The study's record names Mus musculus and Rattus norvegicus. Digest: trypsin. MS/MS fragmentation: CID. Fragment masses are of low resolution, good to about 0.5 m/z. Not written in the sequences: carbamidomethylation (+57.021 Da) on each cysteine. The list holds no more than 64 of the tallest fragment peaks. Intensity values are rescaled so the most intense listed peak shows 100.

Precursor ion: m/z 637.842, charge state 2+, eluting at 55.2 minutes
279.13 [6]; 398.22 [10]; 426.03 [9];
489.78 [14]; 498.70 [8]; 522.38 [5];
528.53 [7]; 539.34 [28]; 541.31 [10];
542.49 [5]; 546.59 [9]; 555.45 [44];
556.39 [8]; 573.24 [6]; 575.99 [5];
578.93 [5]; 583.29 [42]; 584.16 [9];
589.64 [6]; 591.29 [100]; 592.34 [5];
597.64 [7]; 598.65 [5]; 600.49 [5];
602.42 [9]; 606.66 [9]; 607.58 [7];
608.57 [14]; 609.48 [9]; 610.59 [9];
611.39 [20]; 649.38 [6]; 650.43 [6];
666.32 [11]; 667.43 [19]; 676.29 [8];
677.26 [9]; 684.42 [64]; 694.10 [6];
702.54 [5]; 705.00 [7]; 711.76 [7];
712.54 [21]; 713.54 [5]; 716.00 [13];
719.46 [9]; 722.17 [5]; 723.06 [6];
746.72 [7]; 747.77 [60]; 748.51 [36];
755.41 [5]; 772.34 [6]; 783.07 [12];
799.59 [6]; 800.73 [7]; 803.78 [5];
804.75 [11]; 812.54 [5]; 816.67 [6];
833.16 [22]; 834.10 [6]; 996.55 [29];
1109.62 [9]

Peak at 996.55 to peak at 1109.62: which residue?
The interval measures 113.07 and matches leucine or isoleucine (L/I), residue mass 113.08.

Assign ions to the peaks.
y2 at 279.13, y5 at 591.29, y6 at 719.46, b6 at 684.42, b9 at 996.55, b10 at 1109.62, y5-H2O at 573.24, b5-NH3 at 539.34, b6-H2O at 666.32, b6-NH3 at 667.43, y5 M+1 at 592.34

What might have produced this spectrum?
LLSQNQPSQIF
Certainty: 99%
Other possibilities: -

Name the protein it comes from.
Carbonic anhydrase-related protein 10 (Ca10, P61215, Mus musculus), residues 269 to 279 (other genes whose proteins hold it: 2).

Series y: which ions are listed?
y2, y5 and y6.

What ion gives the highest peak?
Ion: y5. m/z: 591.29. Corresponds to the last 5 residues (PSQIF), charge 1+.

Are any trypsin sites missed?
None present.